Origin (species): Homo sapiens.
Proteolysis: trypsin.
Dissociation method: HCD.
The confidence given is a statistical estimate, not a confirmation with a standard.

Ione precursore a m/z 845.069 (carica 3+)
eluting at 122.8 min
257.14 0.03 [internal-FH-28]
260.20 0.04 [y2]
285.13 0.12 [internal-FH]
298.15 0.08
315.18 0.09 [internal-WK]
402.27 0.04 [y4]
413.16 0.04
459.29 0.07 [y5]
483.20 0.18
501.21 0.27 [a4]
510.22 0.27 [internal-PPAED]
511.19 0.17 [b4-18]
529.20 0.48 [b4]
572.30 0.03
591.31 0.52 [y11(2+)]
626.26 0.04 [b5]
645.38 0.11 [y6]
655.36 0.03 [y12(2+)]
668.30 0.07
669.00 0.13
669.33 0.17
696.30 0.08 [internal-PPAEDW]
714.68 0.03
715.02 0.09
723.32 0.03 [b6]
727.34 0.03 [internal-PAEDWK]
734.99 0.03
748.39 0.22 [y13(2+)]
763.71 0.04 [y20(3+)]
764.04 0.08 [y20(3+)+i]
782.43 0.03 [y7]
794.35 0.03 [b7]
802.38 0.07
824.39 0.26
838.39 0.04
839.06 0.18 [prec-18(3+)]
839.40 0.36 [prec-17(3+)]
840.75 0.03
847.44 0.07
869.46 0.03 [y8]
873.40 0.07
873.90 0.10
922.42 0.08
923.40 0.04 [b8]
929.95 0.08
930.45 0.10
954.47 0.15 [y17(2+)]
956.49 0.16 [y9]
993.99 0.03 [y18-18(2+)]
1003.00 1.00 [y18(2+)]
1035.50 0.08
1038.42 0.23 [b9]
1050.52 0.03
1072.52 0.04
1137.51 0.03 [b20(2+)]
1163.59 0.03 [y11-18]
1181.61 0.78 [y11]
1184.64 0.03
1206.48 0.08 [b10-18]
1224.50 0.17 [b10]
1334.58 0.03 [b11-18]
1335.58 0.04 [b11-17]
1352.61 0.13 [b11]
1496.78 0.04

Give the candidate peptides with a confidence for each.
EDFHPPAEDWKPQSSHWGAALK
Probability: 99%